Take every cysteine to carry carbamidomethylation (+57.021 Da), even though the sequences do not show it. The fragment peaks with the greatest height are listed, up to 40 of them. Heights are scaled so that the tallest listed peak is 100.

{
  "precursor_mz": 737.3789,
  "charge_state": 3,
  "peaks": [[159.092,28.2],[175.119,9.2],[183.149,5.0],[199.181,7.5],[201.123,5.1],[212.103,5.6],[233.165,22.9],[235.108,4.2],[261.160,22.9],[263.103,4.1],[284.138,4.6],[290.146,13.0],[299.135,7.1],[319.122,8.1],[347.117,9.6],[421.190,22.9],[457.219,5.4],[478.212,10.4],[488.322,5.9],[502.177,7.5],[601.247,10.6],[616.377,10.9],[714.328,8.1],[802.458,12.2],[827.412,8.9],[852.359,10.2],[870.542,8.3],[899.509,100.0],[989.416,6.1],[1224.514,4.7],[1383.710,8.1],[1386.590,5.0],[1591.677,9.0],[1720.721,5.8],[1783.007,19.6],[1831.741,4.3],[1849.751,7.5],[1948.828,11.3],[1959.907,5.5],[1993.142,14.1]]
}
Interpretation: IIN[Deamidated]GEEAVPNSWPWQLSLR
How sure: fair, 80%
Not ruled out: none found
Neutral mass: 2209.115 Da
Matched peaks: y1 +R 175.119 | y4 +LSL 488.322 | y5 +Q 616.377 | y6 +W 802.458 | y7 +P 899.509 | y11 1383.710 | b8 827.412 | a2 199.181 | int(PNS) 299.135 | immonium W 159.092

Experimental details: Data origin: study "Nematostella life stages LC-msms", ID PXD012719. The sample was taken from Nematostella vectensis. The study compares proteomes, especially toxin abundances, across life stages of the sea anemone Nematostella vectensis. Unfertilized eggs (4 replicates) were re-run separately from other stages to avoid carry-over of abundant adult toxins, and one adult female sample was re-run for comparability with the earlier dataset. Proteins were cut into peptides with trypsin. MS instrument: Q Exactive. Fragments with a clear isotope pattern were recalculated as singly charged ions.